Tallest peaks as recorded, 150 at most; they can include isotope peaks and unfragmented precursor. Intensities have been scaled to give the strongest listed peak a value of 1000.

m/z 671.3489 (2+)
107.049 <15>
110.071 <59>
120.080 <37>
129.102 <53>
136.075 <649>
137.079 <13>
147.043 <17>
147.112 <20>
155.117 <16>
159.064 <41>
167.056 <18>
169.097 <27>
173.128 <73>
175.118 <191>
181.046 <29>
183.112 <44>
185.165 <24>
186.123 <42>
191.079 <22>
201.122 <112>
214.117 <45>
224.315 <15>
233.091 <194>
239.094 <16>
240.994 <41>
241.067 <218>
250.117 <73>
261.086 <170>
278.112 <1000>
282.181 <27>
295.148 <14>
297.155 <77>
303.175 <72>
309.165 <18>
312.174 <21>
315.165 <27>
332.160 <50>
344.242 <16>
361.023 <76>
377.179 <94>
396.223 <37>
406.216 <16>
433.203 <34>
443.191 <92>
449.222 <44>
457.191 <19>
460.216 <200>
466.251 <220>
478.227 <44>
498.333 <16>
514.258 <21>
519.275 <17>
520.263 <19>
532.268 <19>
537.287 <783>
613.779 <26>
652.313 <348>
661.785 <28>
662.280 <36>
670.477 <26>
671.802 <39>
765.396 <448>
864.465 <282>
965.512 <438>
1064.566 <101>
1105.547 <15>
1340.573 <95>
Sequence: YNVTVIDAPGHR
Reliability: 0.99
Elemental formula: C59H92N18O18
Monoisotopic mass: 1340.6837 Da
Precursor error: -0.3 ppm
Explained intensity: 77%
Precursor neutral mass: 1340.683 Da
Residues the ladder does not order: Y1-N2, P9-G10
Identified fragments:
175.118  y1
312.174  y2
466.251  y4
537.287  y5
652.313  y6
765.396  y7
864.465  y8
965.512  y9
278.112  b2
377.179  b3
478.227  b4
295.148  y2-NH3
449.222  y4-NH3
520.263  y5-NH3
261.086  b2-NH3
460.216  b4-H2O
250.117  a2
169.097  internal AP
173.128  internal VT-CO
183.112  internal VT-H2O
186.123  internal NV-CO
201.122  internal VT
214.117  internal NV
297.155  internal NVT-H2O
315.165  internal NVT
110.071  imm. H
136.075  imm. Y
137.079  imm. Y 13C

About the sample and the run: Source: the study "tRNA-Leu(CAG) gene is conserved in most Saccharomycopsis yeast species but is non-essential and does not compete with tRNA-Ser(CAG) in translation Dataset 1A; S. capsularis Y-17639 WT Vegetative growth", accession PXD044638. The origin of the sample is Saccharomycopsis capsularis. The study tests whether the conserved tRNA-Leu(CAG) gene in Saccharomycopsis yeasts leads to leucine translation of CUG codons, which are normally read as serine. This dataset holds proteomics of wild-type S. capsularis grown vegetatively on YPD agar, measured as whole cell lysates or pseudo-fractions. Sample details: strain: NRRL Y-17639; genotype: wild type; material: cells; medium: YPD agar; time: vegetative growth, 3 days. Protein cleavage by trypsin. Which instrument? Q Exactive. Fragment peaks have been charge-reduced to 1+ wherever their charge could be determined.